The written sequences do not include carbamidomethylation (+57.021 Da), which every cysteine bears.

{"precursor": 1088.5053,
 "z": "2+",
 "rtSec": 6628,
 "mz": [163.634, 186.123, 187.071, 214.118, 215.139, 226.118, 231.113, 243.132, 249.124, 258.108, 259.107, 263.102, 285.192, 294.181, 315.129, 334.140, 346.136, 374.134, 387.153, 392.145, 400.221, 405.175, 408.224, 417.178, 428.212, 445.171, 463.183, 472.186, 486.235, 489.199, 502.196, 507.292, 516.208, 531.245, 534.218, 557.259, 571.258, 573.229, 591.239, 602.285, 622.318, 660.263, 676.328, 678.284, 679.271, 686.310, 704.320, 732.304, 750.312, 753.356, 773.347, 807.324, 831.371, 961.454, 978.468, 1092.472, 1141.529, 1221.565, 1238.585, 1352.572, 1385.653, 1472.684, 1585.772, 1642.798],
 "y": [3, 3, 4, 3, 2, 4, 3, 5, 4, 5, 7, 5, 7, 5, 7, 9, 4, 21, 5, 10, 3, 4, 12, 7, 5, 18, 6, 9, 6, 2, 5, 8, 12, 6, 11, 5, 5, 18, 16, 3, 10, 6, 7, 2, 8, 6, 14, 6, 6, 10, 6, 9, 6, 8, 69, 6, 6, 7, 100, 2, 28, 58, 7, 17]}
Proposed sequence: EFDAAGISFPYPQMDVNFK
Match confidence: 99%
Alternatives: nothing close
Calculated mass: 2174.9983 Da
Matched intensity: 83%
Taxon: Escherichia coli
Residues the ladder does not order: E1-D3, P12-Q13, F18-K19
Marked peaks:
186.123 internal-VN-CO
187.071 internal-DA
214.118 internal-VN
226.118 internal-PQ
249.124 a2
258.108 internal-DAA
259.107 b2-H2O
263.102 internal-FD
294.181 y2
315.129 internal-DAAG
334.140 internal-FDA
374.134 b3-H2O
392.145 b3
405.175 internal-FDAA
408.224 y3
445.171 b4-H2O
463.183 b4
472.186 internal-PQMD
486.235 internal-PYPQ
507.292 y4
516.208 b5-H2O
534.218 b5
571.258 internal-PQMDV
573.229 b6-H2O
591.239 b6
622.318 y5
676.328 a7
686.310 b7-H2O
704.320 b7
732.304 internal-PYPQMD
753.356 y6
773.347 b8-H2O
978.468 y8
1141.529 y9
1221.565 y10-NH3
1238.585 y10
1385.653 y11
1472.684 y12
1585.772 y13
1642.798 y14

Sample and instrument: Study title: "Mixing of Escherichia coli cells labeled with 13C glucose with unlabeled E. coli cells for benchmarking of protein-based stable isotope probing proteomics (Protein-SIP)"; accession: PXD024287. In terms of species, the sample is from Escherichia coli. Benchmark for protein-based stable isotope probing (Protein-SIP) algorithms. Escherichia coli was grown to near-complete labeling on M9 glucose in which 1% or 10% of the glucose was single-carbon (13C2) or fully labeled (13C1-6) 13C glucose, in triplicate cultures. Labeled cells were then mixed with unlabeled cells at fixed ratios (50% to 99% unlabeled) to test quantification of partial labeling. Proteins were proteolysed with trypsin. Acquired on Q Exactive Plus with HCD.